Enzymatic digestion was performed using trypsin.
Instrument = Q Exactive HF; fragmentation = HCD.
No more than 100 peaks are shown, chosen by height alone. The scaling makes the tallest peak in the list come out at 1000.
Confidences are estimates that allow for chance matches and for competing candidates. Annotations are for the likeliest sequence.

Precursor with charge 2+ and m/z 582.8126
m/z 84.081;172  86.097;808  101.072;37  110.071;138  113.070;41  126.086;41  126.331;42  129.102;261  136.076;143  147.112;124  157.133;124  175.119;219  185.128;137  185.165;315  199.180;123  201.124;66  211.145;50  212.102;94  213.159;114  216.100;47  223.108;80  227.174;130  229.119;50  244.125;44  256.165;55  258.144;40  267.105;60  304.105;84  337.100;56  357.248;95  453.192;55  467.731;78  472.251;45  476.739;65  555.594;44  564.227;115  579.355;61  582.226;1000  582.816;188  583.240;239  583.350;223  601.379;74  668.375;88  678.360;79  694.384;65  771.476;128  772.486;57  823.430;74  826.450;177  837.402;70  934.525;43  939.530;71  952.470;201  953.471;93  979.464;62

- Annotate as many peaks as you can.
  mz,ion
175.12,y1
579.36,y4
694.38,y5
823.43,y6
952.47,y7
476.74,y7++
213.16,b2
467.73,y7-H2O++
185.17,a2
582.82,prec++
84.08,immonium K-NH3
86.10,immonium L/I
136.08,immonium Y
953.47,y7 isotope

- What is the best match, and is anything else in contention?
  LVEEDKYIR
Probability correct: 90%

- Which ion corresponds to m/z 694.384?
  The ion y5 gives the peak at m/z 694.384; it corresponds to the last 5 residues (DKYIR), charge 1+.

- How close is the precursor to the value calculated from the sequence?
  Theory gives m/z 582.8166; the error is then -6.9 ppm.

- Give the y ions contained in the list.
  y1, y4, y5, y6 and y7.